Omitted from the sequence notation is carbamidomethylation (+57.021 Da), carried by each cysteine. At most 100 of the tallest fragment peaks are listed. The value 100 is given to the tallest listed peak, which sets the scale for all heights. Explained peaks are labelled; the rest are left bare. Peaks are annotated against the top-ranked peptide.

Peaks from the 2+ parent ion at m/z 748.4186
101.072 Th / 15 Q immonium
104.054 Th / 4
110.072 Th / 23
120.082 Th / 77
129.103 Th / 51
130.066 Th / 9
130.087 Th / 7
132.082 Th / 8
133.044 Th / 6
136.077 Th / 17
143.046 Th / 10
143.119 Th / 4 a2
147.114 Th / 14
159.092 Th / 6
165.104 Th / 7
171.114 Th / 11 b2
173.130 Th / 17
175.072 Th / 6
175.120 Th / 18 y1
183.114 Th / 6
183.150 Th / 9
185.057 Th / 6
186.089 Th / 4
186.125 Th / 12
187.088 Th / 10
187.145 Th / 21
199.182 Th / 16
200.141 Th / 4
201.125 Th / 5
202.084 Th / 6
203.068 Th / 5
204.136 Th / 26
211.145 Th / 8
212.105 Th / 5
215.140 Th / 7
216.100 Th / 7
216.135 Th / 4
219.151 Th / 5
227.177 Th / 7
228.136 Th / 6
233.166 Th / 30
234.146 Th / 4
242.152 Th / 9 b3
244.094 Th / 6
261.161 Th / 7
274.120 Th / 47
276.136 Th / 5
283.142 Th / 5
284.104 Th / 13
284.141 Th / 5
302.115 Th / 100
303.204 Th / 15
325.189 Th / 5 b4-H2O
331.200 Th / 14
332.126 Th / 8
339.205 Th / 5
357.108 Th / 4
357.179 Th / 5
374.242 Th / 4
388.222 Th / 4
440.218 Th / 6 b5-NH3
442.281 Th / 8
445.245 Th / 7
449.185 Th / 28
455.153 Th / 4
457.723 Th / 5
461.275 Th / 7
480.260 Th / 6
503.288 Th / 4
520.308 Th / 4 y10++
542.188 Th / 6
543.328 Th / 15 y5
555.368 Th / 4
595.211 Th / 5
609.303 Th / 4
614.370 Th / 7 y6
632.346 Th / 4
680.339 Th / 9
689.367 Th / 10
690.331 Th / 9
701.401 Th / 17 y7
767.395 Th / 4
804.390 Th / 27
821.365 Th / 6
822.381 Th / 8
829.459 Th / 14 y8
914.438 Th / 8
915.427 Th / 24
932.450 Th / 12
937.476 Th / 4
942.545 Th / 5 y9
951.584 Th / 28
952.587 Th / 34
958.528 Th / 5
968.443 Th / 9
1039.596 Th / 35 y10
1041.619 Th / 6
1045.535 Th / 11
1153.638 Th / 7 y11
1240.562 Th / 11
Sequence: LGATNPLQSAPGTIR
How sure: high, 90%
Calculated monoisotopic mass: 1494.8154 Da; Error: +4.8 ppm; Taxon: Candida albicans; Measured neutral mass: 1494.823 Da; Specificity: one end was not made by the enzyme; Residues whose order the peaks leave open: L1-G2, P11-I14

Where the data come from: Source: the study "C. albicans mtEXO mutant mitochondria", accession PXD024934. Derived from Candida albicans. The sample: material: isolated mitochondria; extract: FASP trypsin digest. Enzyme: trypsin. Run on LTQ Orbitrap Elite, fragmented with HCD.